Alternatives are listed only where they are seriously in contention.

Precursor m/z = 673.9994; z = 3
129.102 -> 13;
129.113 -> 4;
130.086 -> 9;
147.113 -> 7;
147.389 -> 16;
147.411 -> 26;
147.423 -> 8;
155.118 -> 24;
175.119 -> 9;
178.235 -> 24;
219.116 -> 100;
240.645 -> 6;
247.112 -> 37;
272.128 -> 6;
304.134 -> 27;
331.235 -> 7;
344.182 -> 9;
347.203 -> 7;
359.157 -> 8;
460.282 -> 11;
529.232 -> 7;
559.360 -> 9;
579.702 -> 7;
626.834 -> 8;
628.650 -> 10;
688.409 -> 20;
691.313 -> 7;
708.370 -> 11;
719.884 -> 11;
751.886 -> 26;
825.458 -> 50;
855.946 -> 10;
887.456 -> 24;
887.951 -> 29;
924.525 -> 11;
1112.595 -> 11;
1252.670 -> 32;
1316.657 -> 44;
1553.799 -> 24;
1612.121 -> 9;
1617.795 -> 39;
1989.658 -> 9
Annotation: y1 +R at 175.119; y3 +TA at 347.203; y4 +I at 460.282; y5 +V at 559.360; y6 +E at 688.409; y7 +H at 825.458; y8 +V at 924.525; y10 +ST at 1112.595; y12 +GM[Oxidation] at 1316.657; y13^2 +V at 708.370; y14^2 +S at 751.886; y15 +D at 1617.795; y17^2 +GV at 887.456; b2 +M[Oxidation]V at 247.112; b3 +G at 304.134; y12-CH4SO at 1252.670; y14-CH4SO^2 at 719.884; y15-CH4SO at 1553.799; a2 at 219.116; GVDS internal at 359.157; immonium R at 129.113; y17^2 iso1 at 887.951
Candidate sequences: {"M[Oxidation]VGVDSVGM[Oxidation]STVHEVITAR": 0.99}
Mods: oxidation on M1 and oxidation on M9
Calculated mass: 2018.9765 Da
Share of listed intensity explained: 71%
Cleavages seen: 14 of 18
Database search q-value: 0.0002
Protein: Purine nucleoside phosphorylase (LOC113496055, A0A7E5VS26)
Observed mass: 2018.976 Da
Stretches of unproven order: M1-V2, G8-M9, S10-T11, T17-A18

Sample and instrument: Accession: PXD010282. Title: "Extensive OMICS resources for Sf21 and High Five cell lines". Organisms in this study: Spodoptera frugiperda and Trichoplusia ni. Recorded for this sample: strain: High Five; material: cells; extract: tryptic peptides, high pH reversed-phase prefractionated; method: MaxQuant Andromeda peak list, HCD FTMS. Protein cleavage by trypsin. Note that fragments of known charge are reported as if singly charged.